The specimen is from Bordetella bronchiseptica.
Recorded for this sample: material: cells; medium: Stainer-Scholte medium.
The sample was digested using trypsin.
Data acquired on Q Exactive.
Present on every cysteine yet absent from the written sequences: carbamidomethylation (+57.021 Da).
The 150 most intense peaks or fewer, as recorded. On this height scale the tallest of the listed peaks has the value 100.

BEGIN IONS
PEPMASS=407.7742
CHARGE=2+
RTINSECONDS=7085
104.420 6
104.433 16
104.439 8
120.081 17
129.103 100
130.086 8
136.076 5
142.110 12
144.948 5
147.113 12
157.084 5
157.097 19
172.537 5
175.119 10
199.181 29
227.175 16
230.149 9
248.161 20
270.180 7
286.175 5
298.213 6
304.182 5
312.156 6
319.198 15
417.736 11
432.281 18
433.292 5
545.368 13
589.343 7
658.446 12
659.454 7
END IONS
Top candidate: GVLLLATK
Assignment confidence: very high, 99%
Modified residues: none
Formula: C38H71N9O10
Calculated mass: 813.5324 Da
Bonds covered: 6 of 7
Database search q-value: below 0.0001
Protein match: Ribonuclease R (rnr, A0ABR4RCS7)
Location: 82-89
Precursor neutral mass: 813.534 Da
Residues the ladder does not order: G1-V2
Peak labels:
129.103: a2
130.086: y1-NH3
147.113: y1
157.097: b2
199.181: int. LL-CO
227.175: int. LL
230.149: y2-H2O
248.161: y2
270.180: b3
286.175: int. LAT
298.213: int. LLA
319.198: y3
432.281: y4
545.368: y5
658.446: y6
659.454: y6 isotope